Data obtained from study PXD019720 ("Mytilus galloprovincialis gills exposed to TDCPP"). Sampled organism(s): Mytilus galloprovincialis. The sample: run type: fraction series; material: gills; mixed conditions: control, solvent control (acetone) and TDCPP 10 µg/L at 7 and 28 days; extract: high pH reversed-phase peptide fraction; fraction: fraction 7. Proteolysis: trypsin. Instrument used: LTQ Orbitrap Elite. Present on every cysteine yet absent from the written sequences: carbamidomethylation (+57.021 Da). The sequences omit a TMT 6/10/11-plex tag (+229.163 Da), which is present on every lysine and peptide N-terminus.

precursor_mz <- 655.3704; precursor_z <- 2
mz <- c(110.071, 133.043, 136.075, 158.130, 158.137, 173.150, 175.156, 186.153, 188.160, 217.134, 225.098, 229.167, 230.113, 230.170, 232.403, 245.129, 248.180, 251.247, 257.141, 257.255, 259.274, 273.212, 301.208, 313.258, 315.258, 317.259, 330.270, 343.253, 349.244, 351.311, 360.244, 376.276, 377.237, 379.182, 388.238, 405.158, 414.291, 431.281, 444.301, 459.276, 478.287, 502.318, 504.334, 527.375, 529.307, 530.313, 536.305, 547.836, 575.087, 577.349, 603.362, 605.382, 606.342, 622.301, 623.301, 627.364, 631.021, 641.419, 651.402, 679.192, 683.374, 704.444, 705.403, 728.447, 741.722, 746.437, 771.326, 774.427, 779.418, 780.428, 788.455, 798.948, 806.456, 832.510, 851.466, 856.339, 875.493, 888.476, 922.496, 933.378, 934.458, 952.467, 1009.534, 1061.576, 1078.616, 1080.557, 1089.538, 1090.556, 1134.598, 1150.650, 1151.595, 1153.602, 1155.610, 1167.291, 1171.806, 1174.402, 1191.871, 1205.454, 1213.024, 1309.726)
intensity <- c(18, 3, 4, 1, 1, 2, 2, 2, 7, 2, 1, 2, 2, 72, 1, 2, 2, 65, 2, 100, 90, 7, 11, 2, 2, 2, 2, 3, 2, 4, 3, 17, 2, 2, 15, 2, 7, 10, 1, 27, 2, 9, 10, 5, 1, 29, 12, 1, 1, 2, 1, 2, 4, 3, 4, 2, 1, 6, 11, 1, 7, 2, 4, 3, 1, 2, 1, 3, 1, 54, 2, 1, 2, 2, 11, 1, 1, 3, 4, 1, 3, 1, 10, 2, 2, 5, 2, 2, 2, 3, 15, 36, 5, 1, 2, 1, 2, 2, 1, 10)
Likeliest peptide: ASAAPFCK
P(correct): 99%
Modified residues: only the fixed ones; Formula: C53[13C]8H98N12[15N]2O15S; Theoretical neutral mass: 1308.7266 Da; Matched intensity: 39%; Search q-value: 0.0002
Peak assignments: 133.043 (immonium C(cam)), 230.113 (int. SAA), 230.170 (intact tag), 273.212 (a1), 301.208 (b1), 360.244 (a2), 376.276 (y1), 388.238 (b2), 405.158 (int. PFC), 431.281 (a3), 459.276 (b3), 502.318 (a4), 530.313 (b4), 536.305 (y2), 627.364 (b5), 683.374 (y3), 746.437 (a6), 774.427 (b6), 780.428 (y4), 851.466 (y5), 922.496 (y6), 934.458 (b7), 1009.534 (y7), 1309.726 (precursor)